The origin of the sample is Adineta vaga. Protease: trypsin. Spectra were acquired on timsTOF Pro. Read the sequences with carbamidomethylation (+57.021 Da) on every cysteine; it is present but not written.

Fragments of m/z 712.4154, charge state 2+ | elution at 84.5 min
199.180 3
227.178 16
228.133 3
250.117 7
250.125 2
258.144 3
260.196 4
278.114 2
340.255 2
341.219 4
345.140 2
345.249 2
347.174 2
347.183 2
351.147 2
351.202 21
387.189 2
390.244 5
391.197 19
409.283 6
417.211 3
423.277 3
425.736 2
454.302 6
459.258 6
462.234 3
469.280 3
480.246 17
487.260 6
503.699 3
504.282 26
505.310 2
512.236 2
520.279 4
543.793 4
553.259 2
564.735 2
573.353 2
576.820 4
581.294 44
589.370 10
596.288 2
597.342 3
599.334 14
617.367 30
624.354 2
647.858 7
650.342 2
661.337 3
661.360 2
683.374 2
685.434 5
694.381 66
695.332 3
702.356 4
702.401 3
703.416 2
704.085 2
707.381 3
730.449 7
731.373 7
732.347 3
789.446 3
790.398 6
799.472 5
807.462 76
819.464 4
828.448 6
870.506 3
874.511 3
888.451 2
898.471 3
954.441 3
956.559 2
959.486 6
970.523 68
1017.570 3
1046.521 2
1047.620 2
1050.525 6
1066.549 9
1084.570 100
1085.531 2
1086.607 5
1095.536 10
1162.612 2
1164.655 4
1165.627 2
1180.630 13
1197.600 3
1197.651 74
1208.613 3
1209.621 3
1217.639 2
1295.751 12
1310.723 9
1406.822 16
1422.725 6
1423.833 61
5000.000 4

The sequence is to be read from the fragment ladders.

The precursor at m/z 712.4154 with charge 2+ has a neutral mass of 1422.816 Da.

The y series is read from the C-terminus and starts from water plus a proton (19.018):
y 351.202: +332.184 = an open gap
y 480.246: +129.044 = E
y 581.294: +101.048 = T
y 694.381: +113.087 = L/I
y 807.462: +113.081 = L/I
y 970.523: +163.061 = Y
y 1084.570: +114.047 = N
y 1197.651: +113.081 = L/I
y 1310.723: +113.072 = L/I
MH+ exceeds the last y ion by 113.10, corresponding to L/I

b ions read from the N-terminal end; the starting point is a proton (1.007):
b2 227.178: +226.171 = possibly L/I + L/I
b3 340.255: +113.077 = L/I
b4 454.302: +114.047 = N
b5 617.367: +163.065 = Y
b6 730.449: +113.082 = L/I

Result: LLLNYLLTE[gap 332.184], incomplete where a mass is shown. L stands for leucine or isoleucine, which have the same mass.

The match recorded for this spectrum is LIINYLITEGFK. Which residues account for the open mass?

332.184 Da is GFK, whose residues add up to 332.185.
Total: 1422.812 Da calculated, 1422.816 Da from the precursor.

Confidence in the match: firm
Peak identities:
mz,ion
1084.570,y9
807.462,y7
1197.651,y10
970.523,y8
694.381,y6
581.294,y5
617.367,b5
504.282,int IINY
351.202,y3
391.197,int INY
480.246,y4
227.178,b2
599.334,y10(2+)
1180.630,y10-17
589.370,a5
1066.549,y9-18
1310.723,y11
250.117,int NY-28
730.449,b6
454.302,b4
341.219,int IIN
228.133,int IN
462.234,y4-18
789.446,y7-18
199.180,a2
340.255,b3
278.114,int NY
703.416,parent-18(2+)